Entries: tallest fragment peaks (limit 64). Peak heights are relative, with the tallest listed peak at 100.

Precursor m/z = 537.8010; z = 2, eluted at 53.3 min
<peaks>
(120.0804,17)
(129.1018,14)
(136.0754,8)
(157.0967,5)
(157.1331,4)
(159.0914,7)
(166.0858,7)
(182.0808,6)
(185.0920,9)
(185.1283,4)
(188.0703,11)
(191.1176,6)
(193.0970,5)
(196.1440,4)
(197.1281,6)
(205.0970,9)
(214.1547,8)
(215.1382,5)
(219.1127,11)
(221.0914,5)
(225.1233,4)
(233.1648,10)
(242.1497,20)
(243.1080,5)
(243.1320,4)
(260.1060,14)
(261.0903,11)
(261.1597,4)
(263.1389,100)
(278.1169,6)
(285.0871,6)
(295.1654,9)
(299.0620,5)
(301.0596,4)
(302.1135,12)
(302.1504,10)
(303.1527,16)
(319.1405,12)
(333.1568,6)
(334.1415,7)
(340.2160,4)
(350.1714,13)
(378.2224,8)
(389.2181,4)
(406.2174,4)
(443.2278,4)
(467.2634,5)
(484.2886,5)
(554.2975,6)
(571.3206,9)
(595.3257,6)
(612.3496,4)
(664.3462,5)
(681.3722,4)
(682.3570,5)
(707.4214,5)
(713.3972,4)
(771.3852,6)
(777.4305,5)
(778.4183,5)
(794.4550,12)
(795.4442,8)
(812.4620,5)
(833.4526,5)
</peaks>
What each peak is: 263.1389: y2 | 242.1497: b2 | 120.0804: imm(F) | 350.1714: y3 | 794.4550: b7-H2O | 185.0920: int. SP | 214.1547: a2 | 166.0858: y1 | 595.3257: b5-NH3 | 812.4620: b7 | 833.4526: y7 | 484.2886: b4 | 157.0967: int. SP-CO | 467.2634: b4-NH3 | 707.4214: b6-H2O | 243.1080: int. NQ | 225.1233: b2-NH3 | 612.3496: b5 | 443.2278: int. NQIS
Call: QIKNQISPF
Reliability: secure, 99%
Modifications: none
Chemical formula: C49H79N13O14
Error: +0.5 ppm
Intensity explained: 43%
Bond coverage: 6 of 8
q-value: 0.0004
From protein: ATPase GET3 (GET3, O43681)
Position in protein: 192-200
Measured neutral mass: 1073.587 Da
Peptide ends: one end was not made by the enzyme

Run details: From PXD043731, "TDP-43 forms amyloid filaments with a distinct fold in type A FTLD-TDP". The sample was prepared from Homo sapiens. The study determines cryo-EM structures of assembled TDP-43 filaments from prefrontal cortex of individuals with type A FTLD-TDP. Mass spectrometry of the sarkosyl-insoluble, pronase-treated filament fraction was used to identify post-translational modifications of assembled TDP-43. The two runs are STAGE-tip fractions of chymotryptic digests; there is no control group. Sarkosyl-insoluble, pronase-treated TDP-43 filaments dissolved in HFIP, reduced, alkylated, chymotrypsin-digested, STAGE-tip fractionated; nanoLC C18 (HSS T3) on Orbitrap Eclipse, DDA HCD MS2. Peptides were produced with chymotrypsin as the protease. Measured on Orbitrap Eclipse (HCD).